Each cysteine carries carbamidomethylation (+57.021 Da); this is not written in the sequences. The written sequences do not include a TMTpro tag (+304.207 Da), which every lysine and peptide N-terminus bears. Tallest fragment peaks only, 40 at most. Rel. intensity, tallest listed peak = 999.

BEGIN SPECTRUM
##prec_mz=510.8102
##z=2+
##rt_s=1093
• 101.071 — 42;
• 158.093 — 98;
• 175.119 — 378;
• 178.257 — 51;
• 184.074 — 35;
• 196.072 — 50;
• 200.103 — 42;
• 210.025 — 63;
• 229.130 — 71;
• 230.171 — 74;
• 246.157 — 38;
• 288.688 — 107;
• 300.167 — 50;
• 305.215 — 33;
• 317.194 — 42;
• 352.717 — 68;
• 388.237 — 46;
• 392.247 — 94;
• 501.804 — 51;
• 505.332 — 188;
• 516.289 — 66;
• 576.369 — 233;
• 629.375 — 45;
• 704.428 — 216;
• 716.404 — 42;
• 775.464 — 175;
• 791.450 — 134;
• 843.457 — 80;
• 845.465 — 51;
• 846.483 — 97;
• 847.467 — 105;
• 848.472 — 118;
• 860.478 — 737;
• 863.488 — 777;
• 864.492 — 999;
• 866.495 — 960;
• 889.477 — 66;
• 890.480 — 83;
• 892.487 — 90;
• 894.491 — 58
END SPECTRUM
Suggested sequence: SLAQAAR [0.99]
Modified residues: only the fixed ones | Elemental formula: C37[13C]7H78N12[15N]2O13 | Theoretical neutral mass: 1019.6048 Da | Precursor mass error: +1.0 ppm | Matched intensity: 27% | Bonds covered: 6 of 6 | Taxon: Mus musculus | Precursor neutral mass: 1019.606 Da | Order not shown by the fragments: none
Fragment matches: [(175.119, "y1+ +R"), (246.157, "y2+ +A"), (317.194, "y3+ +A"), (516.289, "y5+ +AQ"), (629.375, "y6+ +L"), (392.247, "b1+ +S"), (505.332, "b2+ +L"), (576.369, "b3+ +A"), (704.428, "b4+ +Q"), (775.464, "b5+ +A"), (158.093, "y1-NH3+"), (229.130, "y2-NH3+"), (300.167, "y3-NH3+"), (501.804, "prec-H2O++"), (101.071, "Imm-Q"), (305.215, "tag ion")]

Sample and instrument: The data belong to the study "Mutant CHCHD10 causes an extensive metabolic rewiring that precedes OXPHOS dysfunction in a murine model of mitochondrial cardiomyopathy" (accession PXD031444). Organism(s): Mus musculus. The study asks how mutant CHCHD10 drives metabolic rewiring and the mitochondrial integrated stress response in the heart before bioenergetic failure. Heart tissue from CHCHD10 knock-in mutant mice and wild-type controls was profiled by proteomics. Experimental condition: material: heart. The proteins were cleaved with trypsin. The instrument in this experiment was Orbitrap Fusion Lumos; ions were fragmented by HCD.